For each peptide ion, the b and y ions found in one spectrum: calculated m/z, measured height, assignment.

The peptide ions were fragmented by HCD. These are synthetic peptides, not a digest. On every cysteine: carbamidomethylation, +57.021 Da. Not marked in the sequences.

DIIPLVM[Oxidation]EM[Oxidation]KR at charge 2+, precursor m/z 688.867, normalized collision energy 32
175.12 4 y1
229.12 61 b2
303.21 1 y2
342.20 6 b3
363.67 1 y5(2+)
413.20 5 y6(2+)
439.26 2 b4
450.25 2 y3
469.74 4 y7(2+)
518.27 100 y8(2+)
552.34 1 b5
574.81 10 y9(2+)
579.29 3 y4
726.33 7 y5
825.40 10 y6
927.49 1 b8
938.48 5 y7
1035.53 46 y8
1148.62 1 y9

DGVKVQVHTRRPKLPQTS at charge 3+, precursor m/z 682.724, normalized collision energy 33
106.05 6 y1
173.06 9 b2
207.10 23 y2
272.12 9 b3
335.16 1 y3
400.22 3 b4
432.21 16 y4
499.29 9 b5
545.29 2 y5
592.35 33 y10(2+)
638.87 3 b11(2+)
660.88 7 y11(2+)
710.41 10 y12(2+)
726.41 2 b7
751.44 9 b13(2+)
770.44 2 y7
774.44 45 y13(2+)
807.98 14 b14(2+)
823.98 100 y14(2+)
888.02 87 y15(2+)
920.54 20 b16(2+)
937.56 7 y16(2+)
971.06 2 b17(2+)

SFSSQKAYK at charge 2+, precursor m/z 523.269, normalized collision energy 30
147.11 86 y1
235.11 40 b2
310.18 32 y2
406.22 25 y7(2+)
479.75 9 y8(2+)
665.33 9 b6
724.40 11 y6
811.43 100 y7

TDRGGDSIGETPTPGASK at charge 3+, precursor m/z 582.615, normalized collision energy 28
147.11 2 y1
217.08 1 b2
230.13 4 y5(2+)
234.14 4 y2
305.18 2 y3
329.18 31 y7(2+)
345.15 4 b7(2+)
362.20 2 y4
373.18 2 b3
379.71 17 y8(2+)
401.69 2 b8(2+)
430.20 4 b9(2+)
430.20 4 b4
459.26 49 y5
487.23 1 b5
494.72 8 b10(2+)
545.24 17 b11(2+)
560.30 9 y6
602.25 11 b6
644.29 1 b13(2+)
657.36 100 y7
689.28 41 b7
758.40 24 y8
802.37 44 b8
859.39 24 b9
887.45 6 y9
944.47 24 y10
988.43 29 b10
1089.48 12 b11
1287.58 1 b13

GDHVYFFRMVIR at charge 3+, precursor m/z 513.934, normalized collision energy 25
173.06 2 b2
175.12 14 y1
288.20 2 y2
310.11 38 b3
387.27 2 y3
409.18 15 b4
411.24 4 y6(2+)
484.78 12 y7(2+)
511.75 3 b8(2+)
518.31 6 y4
566.31 100 y8(2+)
577.27 4 b9(2+)
615.84 97 y9(2+)
626.80 6 b10(2+)
683.34 5 b11(2+)
684.37 8 y10(2+)

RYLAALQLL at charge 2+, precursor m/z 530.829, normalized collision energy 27
132.10 27 y1
245.19 30 y2
344.71 11 b6(2+)
408.74 13 b7(2+)
575.33 47 b5
688.41 40 b6
816.47 100 b7
929.56 10 b8